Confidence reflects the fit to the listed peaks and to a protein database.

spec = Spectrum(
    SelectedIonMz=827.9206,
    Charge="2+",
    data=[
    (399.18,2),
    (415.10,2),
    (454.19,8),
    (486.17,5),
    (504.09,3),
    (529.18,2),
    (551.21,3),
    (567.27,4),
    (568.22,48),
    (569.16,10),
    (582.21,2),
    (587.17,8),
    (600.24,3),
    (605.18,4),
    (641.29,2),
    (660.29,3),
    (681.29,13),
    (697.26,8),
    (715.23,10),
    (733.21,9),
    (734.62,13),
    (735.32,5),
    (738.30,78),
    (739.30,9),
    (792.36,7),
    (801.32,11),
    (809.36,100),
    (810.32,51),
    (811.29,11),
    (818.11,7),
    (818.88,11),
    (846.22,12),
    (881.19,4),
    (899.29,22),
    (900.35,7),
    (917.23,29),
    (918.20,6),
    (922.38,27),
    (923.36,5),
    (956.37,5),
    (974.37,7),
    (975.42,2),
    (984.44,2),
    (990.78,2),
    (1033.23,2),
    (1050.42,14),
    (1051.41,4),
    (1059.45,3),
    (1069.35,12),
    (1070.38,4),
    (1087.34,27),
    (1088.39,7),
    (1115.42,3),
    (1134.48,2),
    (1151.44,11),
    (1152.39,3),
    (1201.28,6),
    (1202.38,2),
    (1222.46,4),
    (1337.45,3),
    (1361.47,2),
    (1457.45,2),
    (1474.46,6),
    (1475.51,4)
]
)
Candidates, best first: {"SVMDATQIAGLNC[Carbamidomethyl]LR[Label:13C(6)]": "99%"}
Chemical formula: C61[13C]6H117N21O23S2; Calculated monoisotopic mass: 1653.8274 Da; Error: -0.4 ppm; Share of listed intensity explained: 86%; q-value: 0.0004; Protein match: Heat shock 70 kDa protein 4 (HSPA4, P34932); Location: 155-169; Taxon: Homo sapiens; Precursor neutral mass: 1653.827 Da; Order taken from the database: S1-V2, M3-D4
What each peak is: b4-H2O (415.10); y3 (454.19); b5-H2O (486.17); b5 (504.09); y4-NH3 (551.21); y4 (568.22); y4 13C (569.16); b6-H2O (587.17); b6 (605.18); y5 (681.29); b7-H2O (715.23); b7 (733.21); y13(2+) (734.62); y6 (738.30); y6 13C (739.30); y7-NH3 (792.36); y7 (809.36); y7 13C (810.32); precursor-H2O(2+) (818.88); b8 (846.22); b9-H2O (899.29); b9 (917.23); b9 13C (918.20); y8 (922.38); y8 13C (923.36); b10-H2O (956.37); b10 (974.37); b10 13C (975.42); y9 (1050.42); y9 13C (1051.41); a11 (1059.45); b11-H2O (1069.35); b11 (1087.34); b11 13C (1088.39); y10-NH3 (1134.48); y10 (1151.44); y10 13C (1152.39); y11 (1222.46); b13 (1361.47); b14 (1474.46); b14 13C (1475.51)

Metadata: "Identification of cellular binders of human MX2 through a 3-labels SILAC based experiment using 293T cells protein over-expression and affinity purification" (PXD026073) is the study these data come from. The sample is from Homo sapiens. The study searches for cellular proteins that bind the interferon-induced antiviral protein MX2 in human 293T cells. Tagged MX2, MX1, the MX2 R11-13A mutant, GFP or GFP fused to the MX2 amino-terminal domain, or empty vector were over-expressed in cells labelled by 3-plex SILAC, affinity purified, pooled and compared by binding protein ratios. Conditions of this sample: strain: 293T; material: cell lysate; extract: streptavidin affinity purification. Enzyme used for proteolysis: trypsin. MS used: LTQ Orbitrap Velos. Fragments were measured at unit resolution, so match them within 0.5 m/z.